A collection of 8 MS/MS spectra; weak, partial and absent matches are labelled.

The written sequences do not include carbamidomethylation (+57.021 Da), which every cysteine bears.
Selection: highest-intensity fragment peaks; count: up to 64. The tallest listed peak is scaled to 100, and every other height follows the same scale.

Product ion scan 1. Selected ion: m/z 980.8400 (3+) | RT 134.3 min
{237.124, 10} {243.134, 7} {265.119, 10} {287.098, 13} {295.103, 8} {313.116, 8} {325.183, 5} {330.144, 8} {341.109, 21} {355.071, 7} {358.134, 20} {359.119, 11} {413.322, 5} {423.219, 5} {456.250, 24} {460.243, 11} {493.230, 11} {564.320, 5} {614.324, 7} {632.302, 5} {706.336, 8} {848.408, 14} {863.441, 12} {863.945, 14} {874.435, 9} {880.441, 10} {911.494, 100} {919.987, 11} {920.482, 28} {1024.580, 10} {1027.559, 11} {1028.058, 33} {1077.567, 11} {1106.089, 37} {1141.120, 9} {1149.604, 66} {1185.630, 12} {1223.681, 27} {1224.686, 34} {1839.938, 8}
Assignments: 460.243 y4; 911.494 y8; 456.250 y8++; 1024.580 y9; 863.441 y15++; 919.987 y16++; 1077.567 y19++; 1106.089 y20++; 1149.604 y21++; 243.134 int(LE); 359.119 int(DGN(deam)A); 863.945 y15++ iso1
Proposed peptide: RKDGN(deam)ASGTTLLEALDCILPPTRPTDK - leaning; or RKDGNASGTTLLEALDCILPPTRPTDK picked at isotope +1 - doubtful
Deamidation and a 13C precursor both add about 1 Da.

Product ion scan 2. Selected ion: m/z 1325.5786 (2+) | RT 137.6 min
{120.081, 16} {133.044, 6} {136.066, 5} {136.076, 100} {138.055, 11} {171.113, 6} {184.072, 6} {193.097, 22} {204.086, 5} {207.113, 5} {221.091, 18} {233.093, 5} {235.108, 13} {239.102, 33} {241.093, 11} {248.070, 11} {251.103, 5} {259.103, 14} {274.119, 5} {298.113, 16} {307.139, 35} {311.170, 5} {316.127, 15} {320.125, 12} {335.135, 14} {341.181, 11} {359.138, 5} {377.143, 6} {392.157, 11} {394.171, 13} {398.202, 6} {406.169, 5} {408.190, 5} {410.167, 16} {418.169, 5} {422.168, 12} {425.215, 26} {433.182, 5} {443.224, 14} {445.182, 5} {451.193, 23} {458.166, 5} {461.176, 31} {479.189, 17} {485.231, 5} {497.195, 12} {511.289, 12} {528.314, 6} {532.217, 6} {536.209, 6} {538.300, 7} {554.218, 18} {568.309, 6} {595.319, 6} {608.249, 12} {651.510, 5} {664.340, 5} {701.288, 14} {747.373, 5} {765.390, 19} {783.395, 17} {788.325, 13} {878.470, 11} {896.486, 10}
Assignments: 239.102 y2; 410.167 y5; 497.195 y6; 554.218 y7; 701.288 y8; 788.325 y9; 171.113 b2; 443.224 b6; 221.091 y2-H2O; 335.135 y4-H2O; 479.189 y6-H2O; 536.209 y7-H2O; 311.170 b4-H2O; 425.215 b6-H2O; 538.300 b7-H2O; 595.319 b8-H2O; 783.395 b10-H2O; 896.486 b11-H2O; 207.113 int(SF-CO); 233.093 int(SY-H2O); 235.108 int(SF); 248.070 int(SC); 251.103 int(SY); 259.103 int(GSGG); 120.081 F immonium; 133.044 C(cam) immonium; 136.076 Y immonium
Proposed peptide: LGSAGGLGSTLGGSSYSSCYSFGSGGGYG - fairly confident
Share of listed intensity explained: 53%
Protein's organism: Homo sapiens

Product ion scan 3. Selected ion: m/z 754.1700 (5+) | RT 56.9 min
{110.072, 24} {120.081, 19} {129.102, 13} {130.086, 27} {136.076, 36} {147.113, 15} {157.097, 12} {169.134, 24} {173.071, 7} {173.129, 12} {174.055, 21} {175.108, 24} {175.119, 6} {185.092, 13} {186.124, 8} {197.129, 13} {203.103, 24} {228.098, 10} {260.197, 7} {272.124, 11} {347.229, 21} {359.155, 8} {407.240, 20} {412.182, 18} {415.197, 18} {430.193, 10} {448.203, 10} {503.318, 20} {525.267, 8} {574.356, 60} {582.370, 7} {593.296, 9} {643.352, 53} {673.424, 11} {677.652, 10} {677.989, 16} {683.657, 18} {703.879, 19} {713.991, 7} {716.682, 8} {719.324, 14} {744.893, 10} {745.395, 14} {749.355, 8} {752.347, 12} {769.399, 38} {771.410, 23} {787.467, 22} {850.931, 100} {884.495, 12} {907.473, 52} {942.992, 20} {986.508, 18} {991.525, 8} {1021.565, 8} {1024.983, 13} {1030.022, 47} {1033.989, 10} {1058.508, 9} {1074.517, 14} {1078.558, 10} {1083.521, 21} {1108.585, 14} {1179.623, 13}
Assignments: 175.119 y1; 643.352 y6; 771.410 y7; 884.495 y8; 1108.585 y10; 1179.623 y11; 703.879 y13++; 769.399 y14++; 850.931 y15++; 907.473 y16++; 942.992 y17++; 986.508 y18++; 1030.022 y19++; 169.134 int(VP-CO); 175.108 int(TT-CO); 185.092 int(TT-H2O); 197.129 int(VP); 203.103 int(TT); 110.072 H immonium; 136.076 Y immonium
Proposed peptide: YQPQSSSSVPCQRTTSSAIYMNLASHIQPGTVNR picked at isotope +1 - fairly confident
Share of listed intensity explained: 48%
Protein's organism: Homo sapiens

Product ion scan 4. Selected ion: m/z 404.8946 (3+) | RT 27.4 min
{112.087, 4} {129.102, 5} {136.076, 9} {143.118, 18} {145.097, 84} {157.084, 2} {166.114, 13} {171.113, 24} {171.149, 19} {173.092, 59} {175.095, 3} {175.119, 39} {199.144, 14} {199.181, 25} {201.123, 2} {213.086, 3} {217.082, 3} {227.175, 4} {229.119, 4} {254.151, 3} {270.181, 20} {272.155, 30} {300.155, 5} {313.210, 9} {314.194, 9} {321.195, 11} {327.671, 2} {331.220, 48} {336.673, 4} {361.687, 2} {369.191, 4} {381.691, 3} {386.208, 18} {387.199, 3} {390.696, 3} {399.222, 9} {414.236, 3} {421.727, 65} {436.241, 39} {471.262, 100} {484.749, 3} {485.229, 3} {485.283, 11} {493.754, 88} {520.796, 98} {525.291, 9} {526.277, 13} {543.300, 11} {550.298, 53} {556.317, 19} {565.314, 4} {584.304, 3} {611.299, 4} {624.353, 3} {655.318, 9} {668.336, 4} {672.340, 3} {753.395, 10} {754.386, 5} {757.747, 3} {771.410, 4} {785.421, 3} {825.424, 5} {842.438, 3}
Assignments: 175.119 y1; 331.220 y2; 166.114 y2++; 543.300 y4; 272.155 y4++; 672.340 y5; 336.673 y5++; 771.410 y6; 386.208 y6++; 421.727 y7++; 471.262 y8++; 520.796 y9++; 556.317 y10++; 173.092 b2; 313.210 y2-H2O; 314.194 y2-NH3; 525.291 y4-H2O; 526.277 y4-NH3; 655.318 y5-NH3; 327.671 y5-H2O++; 753.395 y6-H2O; 754.386 y6-NH3; 825.424 y7-NH3; 254.151 b3-H2O; 145.097 a2; 399.222 prec-NH3+++; 143.118 int(AV-CO); 171.113 int(AV); 171.149 int(VV-CO); 199.144 int(VV); 201.123 int(VE-CO); 213.086 int(PD); 229.119 int(VE); 270.181 int(AVV); 300.155 int(AVE); 369.191 int(PDR); 112.087 R-NH3 immonium
Proposed peptide: TAVVAVEPDRR - confident
Share of listed intensity explained: 73%
Protein's organism: Homo sapiens

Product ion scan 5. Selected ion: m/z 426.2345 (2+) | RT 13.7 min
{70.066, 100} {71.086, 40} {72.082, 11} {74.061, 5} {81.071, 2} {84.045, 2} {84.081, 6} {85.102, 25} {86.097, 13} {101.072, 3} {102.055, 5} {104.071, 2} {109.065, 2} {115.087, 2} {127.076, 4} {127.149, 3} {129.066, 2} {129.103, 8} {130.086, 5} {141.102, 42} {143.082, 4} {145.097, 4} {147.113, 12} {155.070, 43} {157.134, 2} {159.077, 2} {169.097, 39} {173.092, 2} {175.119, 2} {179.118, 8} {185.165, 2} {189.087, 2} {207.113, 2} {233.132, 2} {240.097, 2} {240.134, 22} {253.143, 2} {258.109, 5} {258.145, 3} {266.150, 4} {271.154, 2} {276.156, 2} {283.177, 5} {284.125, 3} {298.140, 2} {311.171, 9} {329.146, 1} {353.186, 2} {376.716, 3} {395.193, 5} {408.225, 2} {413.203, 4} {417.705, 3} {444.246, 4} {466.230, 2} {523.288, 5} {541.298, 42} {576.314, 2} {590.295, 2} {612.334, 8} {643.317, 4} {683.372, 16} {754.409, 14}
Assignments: 147.113 y1; 276.156 y2; 444.246 y4; 541.298 y5; 271.154 y5++; 612.334 y6; 683.372 y7; 754.409 y8; 169.097 b2; 240.134 b3; 311.171 b4; 408.225 b5; 576.314 b7; 129.103 y1-H2O; 130.086 y1-NH3; 258.145 y2-H2O; 523.288 y5-H2O; 141.102 a2; 283.177 a4; 115.087 int(AA-CO); 143.082 int(AA); 266.150 int(APP); 298.140 int(PAE); 395.193 int(PPAE); 70.066 P immonium; 84.045 E-H2O immonium; 84.081 K-NH3 immonium; 102.055 E immonium
Proposed peptide: PAAAPPAEK - confident
Share of listed intensity explained: 63%
Protein's organism: Homo sapiens

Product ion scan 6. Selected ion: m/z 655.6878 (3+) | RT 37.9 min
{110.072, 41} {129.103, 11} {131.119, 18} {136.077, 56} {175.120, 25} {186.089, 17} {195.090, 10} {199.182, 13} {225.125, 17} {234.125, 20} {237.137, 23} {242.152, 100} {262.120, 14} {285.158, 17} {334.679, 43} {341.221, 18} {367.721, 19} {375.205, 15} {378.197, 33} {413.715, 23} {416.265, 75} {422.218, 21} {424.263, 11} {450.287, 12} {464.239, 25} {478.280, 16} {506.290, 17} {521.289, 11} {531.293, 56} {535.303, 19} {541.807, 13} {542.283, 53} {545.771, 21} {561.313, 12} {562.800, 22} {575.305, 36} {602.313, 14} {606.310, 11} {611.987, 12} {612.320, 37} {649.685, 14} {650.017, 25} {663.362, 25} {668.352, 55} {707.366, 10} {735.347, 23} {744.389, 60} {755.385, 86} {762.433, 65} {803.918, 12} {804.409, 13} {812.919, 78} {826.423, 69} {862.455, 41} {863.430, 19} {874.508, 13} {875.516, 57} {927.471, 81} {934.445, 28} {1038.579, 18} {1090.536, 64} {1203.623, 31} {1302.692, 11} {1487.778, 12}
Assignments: 175.120 y1; 416.265 y4; 531.293 y5; 668.352 y6; 334.679 y6++; 755.385 y7; 378.197 y7++; 826.423 y8; 413.715 y8++; 927.471 y9; 464.239 y9++; 1090.536 y10; 545.771 y10++; 1203.623 y11; 602.313 y11++; 1302.692 y12; 1487.778 y14; 744.389 y14++; 812.919 y15++; 542.283 y15+++; 862.455 y16++; 575.305 y16+++; 242.152 b2; 341.221 b3; 478.280 b4; 535.303 b5; 663.362 b6; 762.433 b7; 875.516 b8; 1038.579 b9; 707.366 y13-NH3++; 804.409 y15-NH3++; 225.125 b2-NH3; 561.313 b10-H2O++; 450.287 a4; 649.685 prec-H2O+++; 650.017 prec-NH3+++; 186.089 int(GQ); 195.090 int(HG); 237.137 int(VH); 285.158 int(GQV); 422.218 int(QVHG); 110.072 H immonium; 136.077 Y immonium
Proposed peptide: IQVHGQVLYTASHDGALR - confident
Share of listed intensity explained: 82%
Protein's organism: Homo sapiens

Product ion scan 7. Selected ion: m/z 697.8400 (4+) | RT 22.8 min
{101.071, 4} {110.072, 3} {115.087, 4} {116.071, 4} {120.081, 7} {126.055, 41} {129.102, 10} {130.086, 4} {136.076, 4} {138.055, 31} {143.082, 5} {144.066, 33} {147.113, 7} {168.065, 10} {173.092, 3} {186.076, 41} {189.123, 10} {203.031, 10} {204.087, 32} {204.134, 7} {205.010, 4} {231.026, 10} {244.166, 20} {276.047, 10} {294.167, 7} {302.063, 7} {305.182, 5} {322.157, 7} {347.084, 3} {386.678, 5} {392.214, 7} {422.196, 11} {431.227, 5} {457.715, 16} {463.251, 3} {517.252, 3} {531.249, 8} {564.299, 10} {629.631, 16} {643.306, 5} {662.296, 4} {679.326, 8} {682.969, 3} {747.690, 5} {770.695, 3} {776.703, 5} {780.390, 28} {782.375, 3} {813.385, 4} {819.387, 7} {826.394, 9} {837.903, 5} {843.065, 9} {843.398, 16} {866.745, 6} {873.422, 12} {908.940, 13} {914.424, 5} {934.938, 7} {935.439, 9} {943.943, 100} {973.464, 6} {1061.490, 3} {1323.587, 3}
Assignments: 147.113 y1; 204.134 y2; 305.182 y3; 392.214 y4; 463.251 y5; 564.299 y6; 679.326 y7; 826.394 y8; 973.464 y9; 943.943 y17++; 629.631 y17+++; 129.102 y1-H2O; 130.086 y1-NH3; 662.296 y7-NH3; 934.938 y17-H2O++; 431.227 int(HRH); 110.072 H immonium; 120.081 F immonium; 935.439 y17-H2O++ iso1
Proposed peptide: (ac)-IGTLDGFRHRHPDEAAFFDTASTGK - fairly confident
Share of listed intensity explained: 32%
Protein's organism: Homo sapiens

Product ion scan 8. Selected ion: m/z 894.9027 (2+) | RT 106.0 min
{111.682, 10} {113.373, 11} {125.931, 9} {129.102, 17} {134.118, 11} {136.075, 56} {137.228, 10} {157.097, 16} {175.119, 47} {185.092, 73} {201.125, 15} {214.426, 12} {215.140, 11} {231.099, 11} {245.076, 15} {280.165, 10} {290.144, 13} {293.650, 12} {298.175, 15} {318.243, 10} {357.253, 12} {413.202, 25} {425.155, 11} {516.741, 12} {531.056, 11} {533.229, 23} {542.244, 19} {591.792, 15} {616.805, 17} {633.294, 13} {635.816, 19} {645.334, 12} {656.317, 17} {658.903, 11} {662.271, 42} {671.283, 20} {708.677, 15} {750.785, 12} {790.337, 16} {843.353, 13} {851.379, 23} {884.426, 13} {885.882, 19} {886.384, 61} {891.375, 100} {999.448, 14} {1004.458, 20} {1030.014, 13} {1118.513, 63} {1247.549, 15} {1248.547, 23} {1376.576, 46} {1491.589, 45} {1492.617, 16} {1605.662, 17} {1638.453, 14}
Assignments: 175.119 y1; 290.144 y2; 533.229 y4; 662.271 y5; 790.337 y6; 891.375 y7; 1004.458 y8; 1118.513 y9; 1247.549 y10; 1376.576 y11; 851.379 y14++; 185.092 b2; 298.175 b3; 413.202 b4; 542.244 b5; 671.283 b6; 999.448 b9; 280.165 b3-H2O; 157.097 a2; 885.882 prec-H2O++; 886.384 prec-NH3++; 215.140 int(LT); 245.076 int(DE); 1248.547 y10 iso1
Proposed peptide: SPLDEENLTQENQ(deam)DR - leaning; or SPLDEENLTQEN(deam)QDR - doubtful
Positional isomers that this scan does not fully resolve.
Protein's organism: Homo sapiens

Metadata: Organism: Homo sapiens. Fragmentation type: HCD.